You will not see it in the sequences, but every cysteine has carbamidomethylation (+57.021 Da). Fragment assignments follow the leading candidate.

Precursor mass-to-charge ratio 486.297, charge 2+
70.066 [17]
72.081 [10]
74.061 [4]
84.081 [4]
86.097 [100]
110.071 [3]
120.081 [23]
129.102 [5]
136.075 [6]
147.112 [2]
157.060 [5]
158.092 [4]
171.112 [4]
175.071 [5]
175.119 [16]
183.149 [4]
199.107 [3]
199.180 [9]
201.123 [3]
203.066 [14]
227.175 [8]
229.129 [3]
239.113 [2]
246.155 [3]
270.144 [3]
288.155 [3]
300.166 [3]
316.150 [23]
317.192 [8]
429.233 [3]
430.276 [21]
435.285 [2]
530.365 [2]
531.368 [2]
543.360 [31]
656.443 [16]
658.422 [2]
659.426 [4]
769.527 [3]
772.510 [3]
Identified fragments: 86.10 immonium L/I | 543.36 y5 | 316.15 b3 | 430.28 y4 | 656.44 y6 | 175.12 y1 | 203.07 b2 | 199.18 LL-CO internal | 227.18 LL internal | 317.19 y3 | 175.07 a2 | 158.09 y1-NH3 | 429.23 b4 | 769.53 y7 | 288.16 a3 | 229.13 y2-NH3 | 300.17 y3-NH3 | 246.16 y2
Sequence: SDLLILAAR
Conf.: 50%
Other possibilities: SDLILIAAR 50%
These differ only by I and L, which have the same mass.
Neutral mass: 970.579 Da

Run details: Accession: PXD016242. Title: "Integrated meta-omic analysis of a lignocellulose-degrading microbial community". Sample details: organism: SEM1b microbial consortium (Ruminiclostridium thermocellum, Coprothermobacter proteolyticus, Methanothermobacter thermautotrophicus and others); material: cells from culture; medium: spruce cellulose medium; time: 18 h. Protein cleavage by trypsin. The instrument was Q Exactive, and the fragmentation method was HCD.